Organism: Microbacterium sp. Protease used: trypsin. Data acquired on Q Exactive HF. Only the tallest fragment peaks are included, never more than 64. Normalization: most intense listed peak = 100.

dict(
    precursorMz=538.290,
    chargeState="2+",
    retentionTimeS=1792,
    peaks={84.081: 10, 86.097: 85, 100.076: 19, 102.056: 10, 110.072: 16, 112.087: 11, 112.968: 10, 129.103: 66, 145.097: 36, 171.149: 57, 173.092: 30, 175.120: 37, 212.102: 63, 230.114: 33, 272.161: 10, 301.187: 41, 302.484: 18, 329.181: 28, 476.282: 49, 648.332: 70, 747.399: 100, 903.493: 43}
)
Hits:
#1 ATGVVGDLSTR - high, 99%
Chemical formula: C44H78N14O17
Calculated monoisotopic mass: 1074.5669 Da
Matched intensity: 74%
Precursor neutral mass: 1074.565 Da
Fragment assignments: 175.120 (y1), 476.282 (y4), 648.332 (y6), 747.399 (y7), 903.493 (y9), 173.092 (b2), 230.114 (b3), 329.181 (b4), 212.102 (b3-H2O), 145.097 (a2), 301.187 (a4), 86.097 (imm(L/I)), 112.087 (imm(R-NH3))